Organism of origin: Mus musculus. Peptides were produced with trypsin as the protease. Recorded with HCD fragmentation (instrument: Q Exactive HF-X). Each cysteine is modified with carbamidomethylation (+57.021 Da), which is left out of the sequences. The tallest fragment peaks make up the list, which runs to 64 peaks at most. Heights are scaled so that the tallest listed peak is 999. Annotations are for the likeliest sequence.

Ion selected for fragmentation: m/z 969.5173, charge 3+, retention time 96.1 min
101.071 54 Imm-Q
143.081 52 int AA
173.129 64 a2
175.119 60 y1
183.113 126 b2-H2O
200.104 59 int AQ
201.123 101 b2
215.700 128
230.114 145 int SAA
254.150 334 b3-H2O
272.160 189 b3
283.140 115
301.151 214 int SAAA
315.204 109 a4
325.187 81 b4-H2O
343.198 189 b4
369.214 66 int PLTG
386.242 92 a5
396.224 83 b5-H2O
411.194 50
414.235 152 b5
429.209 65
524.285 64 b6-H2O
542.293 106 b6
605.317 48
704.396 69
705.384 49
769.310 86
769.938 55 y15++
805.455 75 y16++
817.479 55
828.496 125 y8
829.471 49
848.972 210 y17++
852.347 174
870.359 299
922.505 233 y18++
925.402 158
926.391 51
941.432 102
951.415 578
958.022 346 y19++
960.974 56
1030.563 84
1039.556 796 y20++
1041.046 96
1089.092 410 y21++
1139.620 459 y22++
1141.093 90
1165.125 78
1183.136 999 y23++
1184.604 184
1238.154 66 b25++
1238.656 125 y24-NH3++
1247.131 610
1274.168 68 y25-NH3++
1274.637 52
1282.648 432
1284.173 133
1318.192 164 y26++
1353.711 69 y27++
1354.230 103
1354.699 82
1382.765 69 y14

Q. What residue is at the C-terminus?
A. Arginine, written R.

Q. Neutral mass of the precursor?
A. The neutral mass is 2905.530 Da, from (m/z − 1.00728) × 3.

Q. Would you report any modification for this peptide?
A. No.

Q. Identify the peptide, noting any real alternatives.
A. LSAAAQSTVYAFSARPLTGGEPVSLGSLR
Confidence in the match: 99%
Alternatives: none close

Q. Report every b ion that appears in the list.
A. b2, b3, b4, b5, b6 and b25.

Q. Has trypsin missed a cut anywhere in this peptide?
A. No.